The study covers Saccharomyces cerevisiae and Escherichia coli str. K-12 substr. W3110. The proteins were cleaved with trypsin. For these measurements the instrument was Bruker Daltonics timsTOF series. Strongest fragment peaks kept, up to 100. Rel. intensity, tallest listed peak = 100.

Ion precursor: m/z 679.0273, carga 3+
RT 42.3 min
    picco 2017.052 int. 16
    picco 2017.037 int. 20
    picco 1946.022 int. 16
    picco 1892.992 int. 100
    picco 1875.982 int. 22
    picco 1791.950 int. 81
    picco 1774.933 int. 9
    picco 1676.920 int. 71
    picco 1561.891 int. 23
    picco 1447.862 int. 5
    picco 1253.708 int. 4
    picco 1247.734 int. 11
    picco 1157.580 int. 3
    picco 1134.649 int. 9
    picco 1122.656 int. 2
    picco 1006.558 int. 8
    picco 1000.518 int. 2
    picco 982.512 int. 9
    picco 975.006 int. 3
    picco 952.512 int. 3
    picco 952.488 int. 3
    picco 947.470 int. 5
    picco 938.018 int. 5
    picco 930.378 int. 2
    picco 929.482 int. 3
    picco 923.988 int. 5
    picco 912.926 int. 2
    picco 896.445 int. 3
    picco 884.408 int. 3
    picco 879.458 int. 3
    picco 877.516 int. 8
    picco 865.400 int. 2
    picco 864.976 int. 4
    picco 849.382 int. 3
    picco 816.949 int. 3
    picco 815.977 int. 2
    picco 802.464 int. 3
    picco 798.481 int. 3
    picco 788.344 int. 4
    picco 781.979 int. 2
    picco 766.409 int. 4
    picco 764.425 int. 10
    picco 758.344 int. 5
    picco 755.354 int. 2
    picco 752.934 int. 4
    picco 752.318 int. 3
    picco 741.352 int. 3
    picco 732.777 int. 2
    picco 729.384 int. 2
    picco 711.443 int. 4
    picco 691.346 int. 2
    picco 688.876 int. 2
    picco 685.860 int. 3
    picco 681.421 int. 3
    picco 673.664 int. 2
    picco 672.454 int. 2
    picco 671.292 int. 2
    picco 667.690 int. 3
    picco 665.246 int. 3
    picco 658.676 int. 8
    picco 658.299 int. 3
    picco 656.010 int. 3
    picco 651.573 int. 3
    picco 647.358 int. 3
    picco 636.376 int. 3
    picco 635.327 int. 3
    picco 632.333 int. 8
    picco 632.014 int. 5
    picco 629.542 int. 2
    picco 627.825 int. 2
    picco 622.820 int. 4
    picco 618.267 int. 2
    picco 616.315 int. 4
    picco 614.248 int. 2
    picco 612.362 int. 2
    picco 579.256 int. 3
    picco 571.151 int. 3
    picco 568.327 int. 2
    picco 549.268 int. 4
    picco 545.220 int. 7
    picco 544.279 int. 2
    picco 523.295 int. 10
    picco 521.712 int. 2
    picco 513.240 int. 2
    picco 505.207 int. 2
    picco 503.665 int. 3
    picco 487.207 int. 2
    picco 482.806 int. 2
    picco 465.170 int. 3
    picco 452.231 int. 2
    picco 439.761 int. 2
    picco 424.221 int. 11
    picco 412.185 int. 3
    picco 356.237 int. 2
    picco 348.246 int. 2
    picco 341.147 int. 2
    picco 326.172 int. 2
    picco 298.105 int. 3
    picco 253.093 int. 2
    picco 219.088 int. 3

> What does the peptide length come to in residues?
The peptide has 19 residues.

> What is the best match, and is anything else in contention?
* AATDN(deam)GGSLIKELQLVYNK [95%]

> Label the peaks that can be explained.
341.15: b4-H2O; 424.22: y3; 523.30: y4; 627.83: b13-NH3++; 636.38: y5; 691.35: b14-H2O++; 752.93: y13++; 764.43: y6; 788.34: b9; 877.52: y7; 879.46: b17-NH3++; 884.41: b10-NH3; 982.51: y18++; 1006.56: y8; 1134.65: y9; 1247.73: y10; 1447.86: y12; 1561.89: y14; 1676.92: y15; 1774.93: b17; 1791.95: y16; 1875.98: y17-NH3; 1892.99: y17; 1946.02: y18-H2O

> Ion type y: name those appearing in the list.
y3, y4, y5, y6, y7, y8, y9, y10, y12, y13, y14, y15, y16, y17 and y18.

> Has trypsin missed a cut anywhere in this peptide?
1, after K11.

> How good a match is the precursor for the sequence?
Against the calculated m/z of 679.0284, the error is -1.6 ppm.